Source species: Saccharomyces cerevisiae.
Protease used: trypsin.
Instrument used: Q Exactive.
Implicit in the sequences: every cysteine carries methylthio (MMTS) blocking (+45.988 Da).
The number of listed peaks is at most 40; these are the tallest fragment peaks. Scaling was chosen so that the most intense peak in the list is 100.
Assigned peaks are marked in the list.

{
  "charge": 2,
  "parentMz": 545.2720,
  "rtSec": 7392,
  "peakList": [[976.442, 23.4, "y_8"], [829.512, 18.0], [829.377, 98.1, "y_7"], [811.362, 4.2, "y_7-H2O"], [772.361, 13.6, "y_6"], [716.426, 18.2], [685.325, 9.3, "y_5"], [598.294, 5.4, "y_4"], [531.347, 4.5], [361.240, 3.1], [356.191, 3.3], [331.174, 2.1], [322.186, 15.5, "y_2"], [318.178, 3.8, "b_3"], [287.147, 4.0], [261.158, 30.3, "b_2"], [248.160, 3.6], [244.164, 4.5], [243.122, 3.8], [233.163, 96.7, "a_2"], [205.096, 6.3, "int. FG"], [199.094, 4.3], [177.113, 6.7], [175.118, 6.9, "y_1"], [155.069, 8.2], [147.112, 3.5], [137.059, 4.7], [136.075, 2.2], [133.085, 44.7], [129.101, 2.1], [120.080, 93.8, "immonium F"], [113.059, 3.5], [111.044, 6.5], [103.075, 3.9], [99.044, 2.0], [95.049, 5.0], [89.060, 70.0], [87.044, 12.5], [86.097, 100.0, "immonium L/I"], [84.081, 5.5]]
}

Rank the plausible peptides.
{"LFGSSFEFR": "near certain"}
Probably mixed in: LFLGQGLITK, charge 2, m/z 545.34; its peaks: 147.112 y_1 | 248.160 y_2 | 361.240 y_3 | 531.347 y_5 | 716.426 y_7 | 829.512 y_8